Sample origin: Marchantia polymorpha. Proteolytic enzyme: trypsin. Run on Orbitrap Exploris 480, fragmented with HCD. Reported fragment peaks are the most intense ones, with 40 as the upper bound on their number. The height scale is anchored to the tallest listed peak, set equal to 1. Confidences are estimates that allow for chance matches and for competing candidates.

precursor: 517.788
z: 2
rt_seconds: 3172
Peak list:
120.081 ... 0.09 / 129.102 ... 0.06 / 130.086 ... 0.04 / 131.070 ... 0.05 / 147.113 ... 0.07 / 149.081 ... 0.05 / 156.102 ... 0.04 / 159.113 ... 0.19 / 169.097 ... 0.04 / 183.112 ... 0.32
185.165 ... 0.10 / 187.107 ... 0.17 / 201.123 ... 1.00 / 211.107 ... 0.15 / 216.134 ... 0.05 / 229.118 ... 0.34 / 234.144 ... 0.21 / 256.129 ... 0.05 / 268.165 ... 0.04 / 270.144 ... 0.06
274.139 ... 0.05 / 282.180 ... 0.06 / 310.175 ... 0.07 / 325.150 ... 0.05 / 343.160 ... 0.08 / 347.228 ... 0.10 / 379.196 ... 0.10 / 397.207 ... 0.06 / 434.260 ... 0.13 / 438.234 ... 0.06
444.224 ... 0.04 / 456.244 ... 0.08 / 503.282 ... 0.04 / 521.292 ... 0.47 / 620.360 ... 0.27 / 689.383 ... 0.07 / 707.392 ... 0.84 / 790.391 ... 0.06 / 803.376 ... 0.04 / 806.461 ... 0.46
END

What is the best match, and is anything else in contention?
EVVSVSSLSK (high)

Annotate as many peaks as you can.
147.113 = y1+, 234.144 = y2+, 347.228 = y3+, 434.260 = y4+, 521.292 = y5+, 620.360 = y6+, 707.392 = y7+, 806.461 = y8+, 229.118 = b2+, 129.102 = y1-H2O+, 130.086 = y1-NH3+, 216.134 = y2-H2O+, 503.282 = y5-H2O+, 689.383 = y7-H2O+, 211.107 = b2-H2O+, 310.175 = b3-H2O+, 397.207 = b4-H2O+, 201.123 = a2+, 159.113 = int(VS-CO), 169.097 = int(VS-H2O), 187.107 = int(VS), 256.129 = int(SVS-H2O), 274.139 = int(SVS)

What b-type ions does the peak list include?
b2.

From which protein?
Protein SCAR (AXG93_3943s1200, A0A176WCT8), residues 1057 to 1066; the same sequence is also encoded elsewhere (other genes: 1).

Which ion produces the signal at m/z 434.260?
It is y4+ at m/z 434.260: the last 4 residues (SLSK), charge 1+.